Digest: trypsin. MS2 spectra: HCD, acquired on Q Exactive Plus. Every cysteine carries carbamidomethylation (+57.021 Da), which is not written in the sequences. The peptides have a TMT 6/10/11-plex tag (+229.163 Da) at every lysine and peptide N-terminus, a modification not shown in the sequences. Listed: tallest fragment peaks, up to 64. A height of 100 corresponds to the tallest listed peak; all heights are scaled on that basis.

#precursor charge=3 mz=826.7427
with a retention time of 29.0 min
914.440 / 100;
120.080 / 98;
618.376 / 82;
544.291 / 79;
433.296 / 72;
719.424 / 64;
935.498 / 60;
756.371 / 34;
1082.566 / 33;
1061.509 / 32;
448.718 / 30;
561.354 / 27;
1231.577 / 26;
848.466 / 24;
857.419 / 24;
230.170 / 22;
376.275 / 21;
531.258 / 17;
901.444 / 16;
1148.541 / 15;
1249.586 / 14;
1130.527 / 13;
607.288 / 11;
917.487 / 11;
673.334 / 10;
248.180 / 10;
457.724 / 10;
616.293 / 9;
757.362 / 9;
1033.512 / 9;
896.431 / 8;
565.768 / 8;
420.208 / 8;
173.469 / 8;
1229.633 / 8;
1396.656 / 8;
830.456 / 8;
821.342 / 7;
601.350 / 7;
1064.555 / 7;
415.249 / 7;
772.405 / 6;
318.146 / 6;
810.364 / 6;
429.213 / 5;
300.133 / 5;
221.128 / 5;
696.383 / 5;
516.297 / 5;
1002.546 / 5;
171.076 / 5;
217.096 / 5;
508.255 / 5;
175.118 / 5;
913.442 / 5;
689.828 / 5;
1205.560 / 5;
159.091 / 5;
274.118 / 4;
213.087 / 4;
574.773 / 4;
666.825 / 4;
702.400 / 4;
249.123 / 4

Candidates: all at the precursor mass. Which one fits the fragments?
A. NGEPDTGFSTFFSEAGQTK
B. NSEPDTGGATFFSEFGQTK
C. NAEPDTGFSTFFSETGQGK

The answer is C, NAEPDTGFSTFFSETGQGK.

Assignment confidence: 99%
Peak identities: Imm-F = 120.080, internal-PD = 213.087, internal-TF-CO = 221.128, cleaved tag = 230.170, internal-TF = 249.123, y1+ = 376.275, b2+ = 415.249, y2+ = 433.296, a3+ = 516.297, b3+ = 544.291, y3+ = 561.354, y4-NH3+ = 601.350, y4+ = 618.376, y5-NH3+ = 702.400, y5+ = 719.424, b5+ = 756.371, y6-H2O+ = 830.456, y6+ = 848.466, b6+ = 857.419, b7-H2O+ = 896.431, b7+ = 914.440, y7-H2O+ = 917.487, y7+ = 935.498, a8+ = 1033.512, b8+ = 1061.509, y8-H2O+ = 1064.555, y8+ = 1082.566, b9-H2O+ = 1130.527, b9+ = 1148.541, y9+ = 1229.633, b10-H2O+ = 1231.577, b10+ = 1249.586, b11+ = 1396.656